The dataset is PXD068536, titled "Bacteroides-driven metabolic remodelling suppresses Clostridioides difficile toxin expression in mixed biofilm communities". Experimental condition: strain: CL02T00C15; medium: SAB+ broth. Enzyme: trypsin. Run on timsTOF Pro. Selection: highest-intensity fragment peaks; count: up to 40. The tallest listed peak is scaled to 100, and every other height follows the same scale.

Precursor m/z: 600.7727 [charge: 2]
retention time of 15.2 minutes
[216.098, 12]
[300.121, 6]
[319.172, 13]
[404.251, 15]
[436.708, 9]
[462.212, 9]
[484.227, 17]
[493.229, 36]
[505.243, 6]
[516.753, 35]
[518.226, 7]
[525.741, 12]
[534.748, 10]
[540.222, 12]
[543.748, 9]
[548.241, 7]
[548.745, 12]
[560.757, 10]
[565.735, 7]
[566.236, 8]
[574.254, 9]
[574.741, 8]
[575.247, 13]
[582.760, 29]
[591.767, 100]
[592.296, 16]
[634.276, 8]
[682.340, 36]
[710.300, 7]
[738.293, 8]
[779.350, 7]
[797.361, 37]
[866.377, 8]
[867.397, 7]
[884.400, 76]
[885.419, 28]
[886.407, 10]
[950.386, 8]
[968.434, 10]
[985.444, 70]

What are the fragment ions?
404.25 [y3 +KEK], 682.34 [y5 +YD], 797.36 [y6 +D], 884.40 [y7 +S], 985.44 [y8 +T], 493.23 [y8²⁺], 543.75 [y9²⁺ +T], 216.10 [b2 +NT], 779.35 [y6-H2O], 968.43 [y8-NH3], 484.23 [y8-H2O²⁺], 534.75 [y9-H2O²⁺], 300.12 [b3-NH3], 591.77 [p-H2O²⁺]

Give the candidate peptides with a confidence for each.
NTTSDYDKEK, probability 0.99

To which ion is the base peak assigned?
m/z 591.767 is due to p-H2O²⁺, that is, the whole peptide after loss of water.

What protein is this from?
Chaperonin GroEL (groL, A0AA95HUB2), residues 355 to 364.

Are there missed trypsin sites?
Number missed: 1, directly after K8.

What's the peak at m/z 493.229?
m/z 493.229 represents y8²⁺, namely the last 8 residues (TSDYDKEK), charge 2+.